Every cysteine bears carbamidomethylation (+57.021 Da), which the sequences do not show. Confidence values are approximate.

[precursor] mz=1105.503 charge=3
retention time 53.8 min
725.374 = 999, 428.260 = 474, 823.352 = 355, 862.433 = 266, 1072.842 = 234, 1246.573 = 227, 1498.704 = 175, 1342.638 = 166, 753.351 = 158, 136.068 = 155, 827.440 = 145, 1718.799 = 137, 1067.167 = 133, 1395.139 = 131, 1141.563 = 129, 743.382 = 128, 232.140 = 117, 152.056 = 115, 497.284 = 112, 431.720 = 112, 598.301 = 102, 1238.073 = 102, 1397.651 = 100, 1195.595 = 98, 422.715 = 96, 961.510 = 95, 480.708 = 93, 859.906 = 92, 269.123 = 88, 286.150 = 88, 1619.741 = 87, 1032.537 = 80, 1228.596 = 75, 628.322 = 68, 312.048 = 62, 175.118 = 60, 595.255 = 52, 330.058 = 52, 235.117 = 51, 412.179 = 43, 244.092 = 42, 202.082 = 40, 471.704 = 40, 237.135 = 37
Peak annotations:
m/z 175.12: y1+
m/z 232.14: y2+
m/z 428.26: y4+
m/z 595.26: y5+
m/z 823.35: y7+
m/z 412.18: y7++
m/z 480.71: y8++
m/z 286.15: b2+
m/z 827.44: b7+
m/z 1141.56: b10+
m/z 1228.60: b11+
m/z 1342.64: b12+
m/z 753.35: b13++
m/z 1619.74: b14+
m/z 1718.80: b15+
m/z 859.91: b15++
m/z 1246.57: b22++
m/z 497.28: y5-H3PO4+
m/z 628.32: y6-H3PO4+
m/z 725.37: y7-H3PO4+
m/z 862.43: y8-H3PO4+
m/z 431.72: y8-H3PO4++
m/z 471.70: y8-H2O++
m/z 1032.54: y10-H3PO4+
m/z 1195.60: y11-H3PO4+
m/z 598.30: y11-H3PO4++
m/z 1397.65: y13-H3PO4+
m/z 1498.70: y14-H3PO4+
m/z 269.12: b2-NH3+
m/z 1395.14: b25-H3PO4++
m/z 1072.84: prec-H3PO4+++
m/z 202.08: int(SN)
m/z 235.12: int(HP)
m/z 237.14: int(VH)
m/z 244.09: int(NE)
Potential peptides:
#1 ERPISMINEASNYNVTSDYAVHPMS[Phospho]PVGR | confident
Mods: phosphorylation on S25
Chemical formula: C138H217N40O49PS2
Calculated monoisotopic mass: 3313.4897 Da
Intensity explained: 85%
Cleavages seen: 14 of 28
Measured neutral mass: 3313.487 Da
Residues whose order the peaks leave open: E1-R2, P3-I7, N8-A10, T16-V21, P23-M24, P26-V27

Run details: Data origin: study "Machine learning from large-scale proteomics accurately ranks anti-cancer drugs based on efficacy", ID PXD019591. The sample under study is from Homo sapiens. Recorded for this sample: material: cancer cell line. Protein cleavage by trypsin. Data acquired on Q Exactive Plus.